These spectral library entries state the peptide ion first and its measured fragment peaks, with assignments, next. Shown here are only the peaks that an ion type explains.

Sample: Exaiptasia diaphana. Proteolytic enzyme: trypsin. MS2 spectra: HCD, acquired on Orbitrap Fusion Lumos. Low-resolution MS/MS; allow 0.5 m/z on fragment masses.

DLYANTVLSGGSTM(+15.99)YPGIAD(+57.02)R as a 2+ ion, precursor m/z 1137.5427
136.06	39	immonium Y
175.05	12	y1
201.07	16	a2
229.10	19	b2
347.16	22	y2
392.17	35	b3
418.15	38	y3
463.12	19	b4
464.06	8	b4 iso1
531.22	10	y4
588.26	12	y5
660.13	35	b6-H2O
668.31	10	y6-NH3
678.29	21	b6
679.26	9	b6 iso1
685.32	100	y6
686.27	25	y6 iso1
759.29	27	b7-H2O
777.29	9	b7
848.31	38	y7
849.28	13	y7 iso1
873.35	17	b8-NH3
995.28	13	y8
996.36	8	y8 iso1
1096.37	17	y9
1183.39	11	y10
1297.36	31	y12
1298.39	16	y12 iso1
1384.43	31	y13
1385.44	18	y13 iso1
Probability correct: 90%